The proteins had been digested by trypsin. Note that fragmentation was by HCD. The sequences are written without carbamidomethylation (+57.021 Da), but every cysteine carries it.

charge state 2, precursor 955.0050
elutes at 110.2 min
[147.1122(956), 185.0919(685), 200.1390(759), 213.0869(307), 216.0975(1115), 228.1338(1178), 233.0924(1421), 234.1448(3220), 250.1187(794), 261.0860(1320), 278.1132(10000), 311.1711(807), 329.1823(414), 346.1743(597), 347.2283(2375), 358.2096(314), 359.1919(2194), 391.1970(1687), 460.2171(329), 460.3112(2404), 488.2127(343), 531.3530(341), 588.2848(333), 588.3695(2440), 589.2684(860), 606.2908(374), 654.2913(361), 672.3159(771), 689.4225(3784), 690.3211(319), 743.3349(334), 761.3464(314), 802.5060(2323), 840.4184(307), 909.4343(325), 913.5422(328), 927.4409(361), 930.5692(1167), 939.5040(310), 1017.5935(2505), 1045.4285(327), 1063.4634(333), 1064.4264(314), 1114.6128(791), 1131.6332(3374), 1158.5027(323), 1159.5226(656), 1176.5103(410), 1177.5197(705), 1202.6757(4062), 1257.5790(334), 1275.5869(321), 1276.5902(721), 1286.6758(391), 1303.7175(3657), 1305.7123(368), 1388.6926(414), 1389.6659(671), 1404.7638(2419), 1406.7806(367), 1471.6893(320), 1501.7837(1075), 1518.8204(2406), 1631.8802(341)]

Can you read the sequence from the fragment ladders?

The 2+ precursor at m/z 955.0050 corresponds to a neutral mass of 1907.995 Da.

The y series is read from the C-terminus and starts from water plus a proton (19.018):
y1 147.1122: +128.0944 = K
y2 234.1448: +87.0326 = S
y3 347.2283: +113.0835 = L/I
y4 460.3112: +113.0829 = L/I
y5 531.3530: +71.0418 = A
y6 588.3695: +57.0165 = G
y7 689.4225: +101.0530 = T
y8 802.5060: +113.0835 = L/I
y9 930.5692: +128.0632 = Q
y10 1017.5935: +87.0243 = S
y11 1131.6332: +114.0397 = N
y12 1202.6757: +71.0425 = A
y13 1303.7175: +101.0418 = T
y14 1404.7638: +101.0463 = T
y15 1518.8204: +114.0566 = N
From the final y ion to the whole peptide (MH+): 390.18 = a stretch of undetermined residues

Reading the b ions from the N-terminus, with a proton (1.007) as the start:
b2 278.1132: +277.1059 = perhaps N + Y (order unknown)
b3 391.1970: +113.0838 = L/I
b5 606.2908: +215.0938 = perhaps N + T, or Q + S (order unknown)

Putting the steps together: {277.1059}LNTTANSQLTGALLSK. This is not a full sequence. Any L could be I.

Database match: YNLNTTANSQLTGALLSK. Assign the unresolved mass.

277.1059: YN, 277.106 by calculation
The peptide's calculated mass is 1907.995 Da.

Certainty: secure, 99%
Peak assignments: 147.1122 [y1 +K]; 234.1448 [y2 +S]; 347.2283 [y3 +L]; 460.3112 [y4 +L]; 531.3530 [y5 +A]; 588.3695 [y6 +G]; 689.4225 [y7 +T]; 802.5060 [y8 +L]; 930.5692 [y9 +Q]; 1017.5935 [y10 +S]; 1131.6332 [y11 +N]; 1202.6757 [y12 +A]; 1303.7175 [y13 +T]; 1404.7638 [y14 +T]; 1518.8204 [y15 +N]; 1631.8802 [y16 +L]; 278.1132 [b2 +YN]; 391.1970 [b3 +L]; 606.2908 [b5 +NT]; 913.5422 [y9-NH3]; 1114.6128 [y11-NH3]; 1286.6758 [y13-NH3]; 1501.7837 [y15-NH3]; 261.0860 [b2-NH3]; 488.2127 [b4-NH3]; 588.2848 [b5-H2O]; 589.2684 [b5-NH3]; 761.3464 [b7-NH3]; 250.1187 [a2]; 200.1390 [int. NL-CO]; 216.0975 [int. NT]; 228.1338 [int. NL]; 311.1711 [int. LNT-H2O]; 329.1823 [int. LNT]